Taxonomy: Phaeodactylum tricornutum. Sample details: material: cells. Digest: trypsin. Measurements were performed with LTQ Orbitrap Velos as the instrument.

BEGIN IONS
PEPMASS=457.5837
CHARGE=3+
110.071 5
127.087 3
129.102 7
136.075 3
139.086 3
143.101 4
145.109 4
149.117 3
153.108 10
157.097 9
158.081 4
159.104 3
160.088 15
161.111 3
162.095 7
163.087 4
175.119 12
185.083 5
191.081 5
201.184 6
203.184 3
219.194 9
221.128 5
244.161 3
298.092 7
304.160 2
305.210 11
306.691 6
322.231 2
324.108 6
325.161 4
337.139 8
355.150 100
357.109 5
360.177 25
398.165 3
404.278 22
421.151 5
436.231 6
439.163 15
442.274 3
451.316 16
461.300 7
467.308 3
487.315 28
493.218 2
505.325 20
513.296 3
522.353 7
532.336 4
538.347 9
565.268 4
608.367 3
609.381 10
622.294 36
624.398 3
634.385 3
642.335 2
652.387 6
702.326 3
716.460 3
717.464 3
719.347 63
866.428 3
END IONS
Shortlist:
#1 [+304.2054]-VTFPGENFR (high)
Elemental formula: C56[13C]7H95N16[15N]O17 | Explained intensity: 41% | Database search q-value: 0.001 | Protein match: phosphopyruvate hydratase (PHATRDRAFT_56468, B7GEF2) | Protein's organism: Phaeodactylum tricornutum | Measured neutral mass: 1369.729 Da | Stretches of unproven order: N7-F8
Assignments:
175.12: y1+
305.21: tag ion
360.18: y6++
398.17: internal-PGEN
404.28: b1+
436.23: y3+
487.32: b2-H2O+
505.33: b2+
565.27: y4+
622.29: y5+
624.40: a3+
634.39: b3-H2O+
652.39: b3+
702.33: y6-NH3+
719.35: y6+
866.43: y7+